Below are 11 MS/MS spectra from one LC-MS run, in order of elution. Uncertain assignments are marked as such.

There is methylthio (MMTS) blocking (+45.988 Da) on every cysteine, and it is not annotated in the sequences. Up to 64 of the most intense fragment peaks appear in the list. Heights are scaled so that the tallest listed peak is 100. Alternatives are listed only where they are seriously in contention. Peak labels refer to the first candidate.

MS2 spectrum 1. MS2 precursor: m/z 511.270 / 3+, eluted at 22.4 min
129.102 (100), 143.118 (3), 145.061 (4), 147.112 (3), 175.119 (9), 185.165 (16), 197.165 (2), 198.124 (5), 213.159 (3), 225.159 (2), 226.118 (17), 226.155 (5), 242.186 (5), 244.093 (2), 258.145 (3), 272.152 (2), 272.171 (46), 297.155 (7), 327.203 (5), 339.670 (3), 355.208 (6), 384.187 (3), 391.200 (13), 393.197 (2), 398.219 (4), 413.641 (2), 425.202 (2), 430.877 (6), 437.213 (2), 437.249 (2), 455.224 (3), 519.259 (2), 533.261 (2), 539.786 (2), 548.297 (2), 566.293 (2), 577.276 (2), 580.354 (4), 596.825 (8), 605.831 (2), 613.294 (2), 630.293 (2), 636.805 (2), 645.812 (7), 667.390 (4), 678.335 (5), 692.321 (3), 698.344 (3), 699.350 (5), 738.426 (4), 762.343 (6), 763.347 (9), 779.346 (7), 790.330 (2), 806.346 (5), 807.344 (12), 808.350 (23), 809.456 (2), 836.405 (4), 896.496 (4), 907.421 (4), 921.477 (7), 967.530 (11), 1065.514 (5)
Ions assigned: [(272.171, "y2"), (967.530, "y10-H3PO4"), (175.119, "y1"), (596.825, "y12-H3PO4++"), (297.155, "int(PQA)"), (645.812, "y12++"), (430.877, "y12+++"), (355.208, "y3-H3PO4"), (242.186, "b2"), (678.335, "y5"), (1065.514, "y10"), (667.390, "y6-H3PO4"), (896.496, "y9-H3PO4"), (580.354, "y5-H3PO4"), (836.405, "y7"), (738.426, "y7-H3PO4"), (384.187, "int(PQAS)"), (455.224, "int(PQASA)"), (339.670, "y5++"), (548.297, "y11-H3PO4++"), (809.456, "y8-H3PO4"), (636.805, "y12-H2O++"), (225.159, "b2-NH3"), (533.261, "y10++")]
Sequence: LKPQASAASPKT[Phospho]PR
Est. probability: 0.99

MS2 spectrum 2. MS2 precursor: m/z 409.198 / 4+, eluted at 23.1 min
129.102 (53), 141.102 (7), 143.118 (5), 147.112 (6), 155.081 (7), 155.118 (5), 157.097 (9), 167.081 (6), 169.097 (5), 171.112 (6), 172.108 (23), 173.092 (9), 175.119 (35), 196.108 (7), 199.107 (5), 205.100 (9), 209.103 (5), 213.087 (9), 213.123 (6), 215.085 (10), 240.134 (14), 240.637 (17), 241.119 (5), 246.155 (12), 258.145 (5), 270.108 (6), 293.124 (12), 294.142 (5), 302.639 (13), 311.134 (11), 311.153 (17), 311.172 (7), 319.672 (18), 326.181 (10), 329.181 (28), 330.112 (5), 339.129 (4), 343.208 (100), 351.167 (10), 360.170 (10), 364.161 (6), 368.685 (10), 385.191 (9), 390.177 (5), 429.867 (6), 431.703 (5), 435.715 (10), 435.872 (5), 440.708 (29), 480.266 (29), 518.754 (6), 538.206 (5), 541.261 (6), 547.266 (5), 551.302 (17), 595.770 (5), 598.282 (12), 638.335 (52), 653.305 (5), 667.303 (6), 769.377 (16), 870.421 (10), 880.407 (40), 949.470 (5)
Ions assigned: [(343.208, "y3"), (638.335, "y6"), (175.119, "y1"), (480.266, "y4"), (329.181, "b3"), (172.108, "y3++"), (319.672, "y6++"), (240.637, "y4++"), (551.302, "y5"), (769.377, "y7"), (240.134, "b2-H2O"), (598.282, "b6"), (246.155, "y2"), (326.181, "y3-NH3"), (435.715, "y8++"), (870.421, "y8"), (385.191, "y7++"), (213.087, "int(PD)"), (141.102, "int(AP-CO)"), (311.172, "b3-H2O"), (167.081, "int(S[Dehydrated]P)"), (541.261, "b5"), (270.108, "int(PDG)"), (171.112, "int(PT-CO)"), (518.754, "y10++"), (667.303, "b7"), (209.103, "int(AH)"), (653.305, "y13++"), (199.107, "int(PT)"), (949.470, "y9-H2O"), (595.770, "y12-H2O++"), (258.145, "b2"), (547.266, "y11++"), (241.119, "b2-NH3"), (169.097, "int(AP)"), (435.872, "y13+++"), (339.129, "int(PDGS[Dehydrated])")]
Sequence: KEAPDGS[Dehydrated]PTMSAHPAR
Est. probability: 0.85

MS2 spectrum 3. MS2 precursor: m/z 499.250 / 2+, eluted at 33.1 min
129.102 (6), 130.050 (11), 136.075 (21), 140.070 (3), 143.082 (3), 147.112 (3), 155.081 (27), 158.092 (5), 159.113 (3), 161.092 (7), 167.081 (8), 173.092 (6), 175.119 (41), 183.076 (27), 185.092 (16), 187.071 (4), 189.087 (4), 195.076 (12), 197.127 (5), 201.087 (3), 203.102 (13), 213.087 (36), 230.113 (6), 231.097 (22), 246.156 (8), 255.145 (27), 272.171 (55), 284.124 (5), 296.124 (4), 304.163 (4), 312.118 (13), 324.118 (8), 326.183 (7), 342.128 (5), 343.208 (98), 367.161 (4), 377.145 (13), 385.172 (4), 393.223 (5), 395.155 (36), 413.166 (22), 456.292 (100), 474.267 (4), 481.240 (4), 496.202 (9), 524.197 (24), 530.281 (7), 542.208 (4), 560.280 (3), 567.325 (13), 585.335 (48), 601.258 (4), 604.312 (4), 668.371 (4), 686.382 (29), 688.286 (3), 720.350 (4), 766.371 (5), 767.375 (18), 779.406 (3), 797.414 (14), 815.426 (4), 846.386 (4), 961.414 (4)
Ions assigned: [(456.292, "y4"), (343.208, "y3"), (272.171, "y2"), (585.335, "y5"), (175.119, "y1"), (395.155, "b4-H2O"), (213.087, "int(E[Dehydrated]T)"), (686.382, "y6"), (183.076, "b2-H2O"), (255.145, "y2-NH3"), (524.197, "b5-H2O"), (231.097, "int(TE)"), (413.166, "b4"), (185.092, "int(E[Dehydrated]T-CO)"), (797.414, "y7"), (203.102, "int(TE-CO)"), (567.325, "y5-H2O"), (312.118, "b3"), (195.076, "int(E[Dehydrated]T-H2O)"), (324.118, "int(E[Dehydrated]TE-H2O)"), (326.183, "y3-NH3"), (173.092, "a2"), (284.124, "a3"), (158.092, "y1-NH3"), (342.128, "int(E[Dehydrated]TE)"), (385.172, "a4"), (542.208, "b5"), (668.371, "y6-H2O"), (201.087, "b2"), (779.406, "y7-H2O")]
Sequence: EAE[Dehydrated]TEIAPR
Est. probability: 0.85

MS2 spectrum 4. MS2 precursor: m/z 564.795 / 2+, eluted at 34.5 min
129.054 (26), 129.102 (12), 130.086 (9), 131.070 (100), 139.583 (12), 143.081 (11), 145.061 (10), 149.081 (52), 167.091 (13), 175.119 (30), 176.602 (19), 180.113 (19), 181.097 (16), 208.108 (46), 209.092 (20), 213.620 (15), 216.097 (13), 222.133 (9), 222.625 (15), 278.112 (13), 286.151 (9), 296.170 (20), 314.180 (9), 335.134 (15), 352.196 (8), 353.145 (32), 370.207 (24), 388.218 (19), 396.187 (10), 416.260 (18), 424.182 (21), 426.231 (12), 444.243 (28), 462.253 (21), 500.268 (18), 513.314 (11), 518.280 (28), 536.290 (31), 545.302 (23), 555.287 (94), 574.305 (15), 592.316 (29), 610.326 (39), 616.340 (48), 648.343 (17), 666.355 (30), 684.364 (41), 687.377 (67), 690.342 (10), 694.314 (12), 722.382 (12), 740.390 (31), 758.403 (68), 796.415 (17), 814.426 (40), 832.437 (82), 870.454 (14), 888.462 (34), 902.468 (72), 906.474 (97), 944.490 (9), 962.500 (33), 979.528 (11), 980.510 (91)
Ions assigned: [(555.287, "parent-H2O++"), (902.468, "y9"), (687.377, "y6"), (616.340, "y5"), (208.108, "b2-H2O"), (353.145, "b4-NH3"), (175.119, "y1"), (545.302, "y4"), (424.182, "b5-NH3"), (209.092, "b2-NH3"), (500.268, "y10++"), (416.260, "y3"), (216.097, "int(SGA)"), (694.314, "b8-H2O"), (286.151, "y2-NH3")]
Sequence: QPSGAAAELQR at M+1
Est. probability: 0.99

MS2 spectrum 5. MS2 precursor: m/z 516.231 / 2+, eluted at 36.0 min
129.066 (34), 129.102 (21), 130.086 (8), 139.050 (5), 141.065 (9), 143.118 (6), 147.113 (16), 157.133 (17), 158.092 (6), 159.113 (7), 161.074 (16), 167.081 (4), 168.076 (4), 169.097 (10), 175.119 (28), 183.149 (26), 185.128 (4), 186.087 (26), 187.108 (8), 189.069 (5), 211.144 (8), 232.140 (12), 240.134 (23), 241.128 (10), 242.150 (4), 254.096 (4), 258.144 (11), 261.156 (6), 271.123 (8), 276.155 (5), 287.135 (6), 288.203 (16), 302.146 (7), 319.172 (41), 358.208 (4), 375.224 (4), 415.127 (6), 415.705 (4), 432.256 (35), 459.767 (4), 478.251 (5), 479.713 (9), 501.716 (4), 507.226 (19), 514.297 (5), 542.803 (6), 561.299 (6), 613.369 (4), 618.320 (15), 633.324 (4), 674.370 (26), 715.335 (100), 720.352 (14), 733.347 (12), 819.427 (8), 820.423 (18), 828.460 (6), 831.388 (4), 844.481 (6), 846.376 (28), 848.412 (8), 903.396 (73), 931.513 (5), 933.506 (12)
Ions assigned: [(715.335, "y7"), (903.396, "y9"), (319.172, "y3"), (432.256, "y4"), (129.066, "b2"), (846.376, "y8"), (175.119, "y1"), (186.087, "b3"), (240.134, "int(ISG-H2O)"), (507.226, "parent-H2O++"), (161.074, "int(GM-CO)"), (618.320, "y6"), (232.140, "y2"), (258.144, "int(ISG)"), (302.146, "y3-NH3"), (158.092, "a3"), (415.127, "int(MN[Ammonia-loss]GE)"), (561.299, "y5"), (189.069, "int(GM)"), (168.076, "b3-H2O")]
Sequence: GAGMN[Ammonia-loss]GEISGR
Est. probability: 0.75

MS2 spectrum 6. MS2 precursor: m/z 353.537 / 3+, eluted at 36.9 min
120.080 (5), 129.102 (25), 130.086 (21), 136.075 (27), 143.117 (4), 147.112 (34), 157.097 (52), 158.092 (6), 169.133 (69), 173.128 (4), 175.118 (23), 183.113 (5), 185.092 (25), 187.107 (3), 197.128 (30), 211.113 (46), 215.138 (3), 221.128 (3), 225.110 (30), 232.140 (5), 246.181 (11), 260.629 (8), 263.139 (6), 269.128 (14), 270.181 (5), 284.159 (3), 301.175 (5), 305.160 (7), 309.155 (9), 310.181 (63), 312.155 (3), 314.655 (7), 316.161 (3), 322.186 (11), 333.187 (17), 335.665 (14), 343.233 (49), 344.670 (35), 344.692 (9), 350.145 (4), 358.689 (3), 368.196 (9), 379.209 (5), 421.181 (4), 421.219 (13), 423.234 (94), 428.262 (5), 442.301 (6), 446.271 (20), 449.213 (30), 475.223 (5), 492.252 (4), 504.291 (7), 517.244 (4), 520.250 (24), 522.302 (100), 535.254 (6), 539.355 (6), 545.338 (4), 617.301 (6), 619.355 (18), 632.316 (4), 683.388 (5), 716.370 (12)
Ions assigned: [(343.233, "y3"), (147.112, "y1"), (449.213, "b4"), (225.110, "b4++"), (129.102, "y1-H2O"), (520.250, "b5"), (130.086, "y1-NH3"), (421.219, "a4"), (716.370, "b7"), (246.181, "y2"), (309.155, "b6++"), (260.629, "b5++"), (617.301, "b6"), (539.355, "y5"), (442.301, "y4"), (183.113, "b2"), (270.181, "y5++"), (492.252, "a5"), (312.155, "b3"), (358.689, "b7++"), (284.159, "a3")]
Sequence: [Delta:H(2)C(2)]-VGEHAPVPVK
Est. probability: 0.80

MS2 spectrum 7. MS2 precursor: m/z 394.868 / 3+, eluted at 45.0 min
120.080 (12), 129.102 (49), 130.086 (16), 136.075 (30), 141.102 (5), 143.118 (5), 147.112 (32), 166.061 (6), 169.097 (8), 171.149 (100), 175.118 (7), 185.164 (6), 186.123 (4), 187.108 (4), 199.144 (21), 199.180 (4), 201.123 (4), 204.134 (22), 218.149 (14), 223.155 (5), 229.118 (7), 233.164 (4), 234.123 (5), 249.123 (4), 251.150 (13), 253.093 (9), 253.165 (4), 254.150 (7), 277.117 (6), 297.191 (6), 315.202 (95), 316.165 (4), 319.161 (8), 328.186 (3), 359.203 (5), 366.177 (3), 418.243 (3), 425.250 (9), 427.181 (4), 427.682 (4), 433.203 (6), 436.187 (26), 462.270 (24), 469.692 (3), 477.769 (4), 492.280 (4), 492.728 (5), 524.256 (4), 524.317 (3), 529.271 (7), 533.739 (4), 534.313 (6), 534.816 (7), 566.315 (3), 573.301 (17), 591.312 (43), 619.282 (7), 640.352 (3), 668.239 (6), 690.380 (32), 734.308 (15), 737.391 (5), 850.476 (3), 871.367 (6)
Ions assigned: [(171.149, "a2"), (129.102, "y1-H2O"), (147.112, "y1"), (436.187, "y7++"), (204.134, "y2"), (199.144, "b2"), (130.086, "y1-NH3"), (734.308, "y6"), (319.161, "y3"), (619.282, "y5"), (433.203, "y4"), (871.367, "y7"), (492.728, "y8++"), (427.682, "y7-H2O++ M+1"), (427.181, "y7-H2O++"), (186.123, "y2-H2O"), (187.108, "y2-NH3"), (366.177, "int(LHD)")]
Sequence: VVLHDWNN[Deamidated]GK
Est. probability: 0.99

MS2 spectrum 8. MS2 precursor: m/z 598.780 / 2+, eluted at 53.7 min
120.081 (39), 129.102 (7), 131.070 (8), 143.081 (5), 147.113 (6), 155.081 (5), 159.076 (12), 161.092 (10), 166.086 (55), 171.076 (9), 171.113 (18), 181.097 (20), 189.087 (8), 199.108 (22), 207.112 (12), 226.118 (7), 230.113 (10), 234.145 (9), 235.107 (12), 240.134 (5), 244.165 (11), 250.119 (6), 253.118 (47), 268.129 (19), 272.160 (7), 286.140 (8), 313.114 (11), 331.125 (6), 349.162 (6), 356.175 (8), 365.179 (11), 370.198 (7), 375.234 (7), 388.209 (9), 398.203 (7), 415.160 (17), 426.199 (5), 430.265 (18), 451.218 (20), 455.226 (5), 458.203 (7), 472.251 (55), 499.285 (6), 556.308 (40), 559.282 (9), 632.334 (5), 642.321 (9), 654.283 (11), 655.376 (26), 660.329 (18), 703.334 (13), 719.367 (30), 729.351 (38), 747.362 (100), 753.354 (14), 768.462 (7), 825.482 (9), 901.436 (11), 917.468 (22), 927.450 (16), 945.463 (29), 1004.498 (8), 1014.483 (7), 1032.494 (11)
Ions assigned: [(556.308, "y6-H3PO4"), (655.376, "y7-H3PO4"), (430.265, "y4"), (753.354, "y7"), (313.114, "b4-H2O"), (654.283, "y6"), (234.145, "y2"), (825.482, "y9-H3PO4"), (768.462, "y8-H3PO4"), (129.102, "y1-H2O"), (147.113, "y1"), (331.125, "b4"), (499.285, "y5-H3PO4"), (426.199, "b5-H2O")]
Sequence: GDTGLVGS[Phospho]PVSK
Est. probability: 0.98

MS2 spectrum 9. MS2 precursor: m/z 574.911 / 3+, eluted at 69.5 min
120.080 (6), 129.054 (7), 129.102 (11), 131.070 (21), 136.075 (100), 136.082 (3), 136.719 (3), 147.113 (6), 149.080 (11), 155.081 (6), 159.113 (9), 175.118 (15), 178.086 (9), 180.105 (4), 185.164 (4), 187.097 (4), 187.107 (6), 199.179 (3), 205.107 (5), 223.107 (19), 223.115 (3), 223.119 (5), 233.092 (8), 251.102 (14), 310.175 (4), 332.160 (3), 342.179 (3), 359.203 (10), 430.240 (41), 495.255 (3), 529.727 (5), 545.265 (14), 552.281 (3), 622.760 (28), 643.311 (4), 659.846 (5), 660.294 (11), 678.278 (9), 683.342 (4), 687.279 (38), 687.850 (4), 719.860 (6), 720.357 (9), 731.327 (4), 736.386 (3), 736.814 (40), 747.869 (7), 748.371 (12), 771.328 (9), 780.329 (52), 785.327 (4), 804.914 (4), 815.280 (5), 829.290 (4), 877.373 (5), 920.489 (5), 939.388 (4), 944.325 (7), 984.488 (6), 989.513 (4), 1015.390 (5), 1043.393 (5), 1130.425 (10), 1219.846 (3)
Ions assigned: [(136.075, "Imm-Y"), (780.329, "y15++"), (430.240, "y4"), (736.814, "y14++"), (687.279, "y13++"), (622.760, "y12++"), (223.107, "a2"), (175.118, "y1"), (545.265, "y5"), (251.102, "b2"), (660.294, "y6"), (359.203, "y3"), (159.113, "int(SV-CO)"), (771.328, "y15-H2O++"), (678.278, "y13-H2O++"), (233.092, "b2-H2O"), (120.080, "Imm-F"), (187.107, "int(SV)"), (731.327, "y7"), (180.105, "y3++"), (332.160, "b3-H2O"), (342.179, "y3-NH3")]
Sequence: YSVEGEFASADDAPSR with a sodium ion in place of a proton (+21.982 Da); the site is not settled
Est. probability: 0.90

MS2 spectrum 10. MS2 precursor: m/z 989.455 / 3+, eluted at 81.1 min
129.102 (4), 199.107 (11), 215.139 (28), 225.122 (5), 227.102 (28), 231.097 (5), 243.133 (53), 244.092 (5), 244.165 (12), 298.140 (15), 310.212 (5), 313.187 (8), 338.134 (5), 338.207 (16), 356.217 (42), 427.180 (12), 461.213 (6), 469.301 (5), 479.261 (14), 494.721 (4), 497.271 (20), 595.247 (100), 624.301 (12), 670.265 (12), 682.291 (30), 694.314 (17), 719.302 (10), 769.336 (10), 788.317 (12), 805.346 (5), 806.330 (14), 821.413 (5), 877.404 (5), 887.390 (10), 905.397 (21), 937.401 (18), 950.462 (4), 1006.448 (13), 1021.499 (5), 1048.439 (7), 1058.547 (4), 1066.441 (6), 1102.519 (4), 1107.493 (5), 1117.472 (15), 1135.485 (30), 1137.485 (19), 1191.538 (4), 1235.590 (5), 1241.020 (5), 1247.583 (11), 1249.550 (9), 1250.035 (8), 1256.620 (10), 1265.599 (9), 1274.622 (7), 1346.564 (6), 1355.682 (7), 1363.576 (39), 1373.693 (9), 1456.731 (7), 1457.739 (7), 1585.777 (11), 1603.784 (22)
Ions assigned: [(595.247, "y5"), (243.133, "b2"), (356.217, "b3"), (1363.576, "y12"), (682.291, "y12++"), (227.102, "int(EP)"), (215.139, "a2"), (1603.784, "b14"), (497.271, "y5-H3PO4"), (1137.485, "y10"), (937.401, "y8"), (694.314, "y6"), (338.207, "b3-H2O"), (298.140, "int(PEA)"), (806.330, "y7-NH3"), (670.265, "int(PEAENE)"), (427.180, "int(EPEA)"), (244.165, "y2"), (1585.777, "b14-H2O"), (199.107, "int(EP-CO)"), (1256.620, "b11-H2O"), (719.302, "int(PPHEEE)"), (1373.693, "b12"), (1265.599, "y12-H3PO4"), (313.187, "y3-H3PO4"), (1457.739, "b13-H2O M+1"), (1274.622, "b11"), (1456.731, "b13-H2O"), (1355.682, "b12-H2O"), (1048.439, "y9-H2O"), (461.213, "int(PPHE)"), (1066.441, "y9"), (225.122, "b2-H2O"), (231.097, "int(TE)"), (469.301, "b4"), (1241.020, "y22-NH3++"), (805.346, "y7-H2O"), (244.092, "int(EN)"), (129.102, "y1-H2O"), (1058.547, "b9")]
Sequence: EILLPPHEEESVTEPEAENEVPSS[Phospho]PK
Est. probability: 0.95

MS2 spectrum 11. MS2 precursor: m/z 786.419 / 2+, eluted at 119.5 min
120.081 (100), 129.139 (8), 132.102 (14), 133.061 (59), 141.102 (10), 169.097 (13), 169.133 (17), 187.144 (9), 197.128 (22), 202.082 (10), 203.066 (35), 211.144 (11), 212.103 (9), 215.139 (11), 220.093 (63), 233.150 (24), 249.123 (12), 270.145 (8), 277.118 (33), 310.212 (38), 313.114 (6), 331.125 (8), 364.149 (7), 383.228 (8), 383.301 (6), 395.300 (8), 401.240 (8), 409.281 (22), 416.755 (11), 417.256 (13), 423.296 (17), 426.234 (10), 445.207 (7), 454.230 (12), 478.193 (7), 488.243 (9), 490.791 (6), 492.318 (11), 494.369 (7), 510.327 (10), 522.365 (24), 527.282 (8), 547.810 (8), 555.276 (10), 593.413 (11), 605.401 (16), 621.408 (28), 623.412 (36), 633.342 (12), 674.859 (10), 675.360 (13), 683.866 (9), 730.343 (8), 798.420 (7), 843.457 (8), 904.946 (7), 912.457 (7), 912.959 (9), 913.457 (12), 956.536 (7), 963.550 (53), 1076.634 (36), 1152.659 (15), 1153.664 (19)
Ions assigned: [(120.081, "Imm-F"), (220.093, "y2"), (133.061, "y1"), (963.550, "b10"), (310.212, "b3"), (1076.634, "b11"), (623.412, "b6"), (203.066, "y2-NH3"), (277.118, "int(FE)"), (522.365, "b5"), (409.281, "int(PVLV)"), (197.128, "int(PV)"), (423.296, "b4"), (169.133, "int(PV-CO)"), (605.401, "b6-H2O"), (249.123, "int(FE-CO)"), (454.230, "int(PEGGI)"), (211.144, "b2"), (510.327, "int(PVLVT)"), (202.082, "y2-H2O"), (395.300, "a4"), (331.125, "y3-H2O"), (364.149, "int(FES)"), (494.369, "a5"), (478.193, "y4-H2O")]
Sequence: IPVLVTPEGGIFESN
Est. probability: 0.99

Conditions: The biological material was derived from Marchantia polymorpha. Digestion enzyme: trypsin. The spectra come from Orbitrap Exploris 480, and fragmentation was by HCD.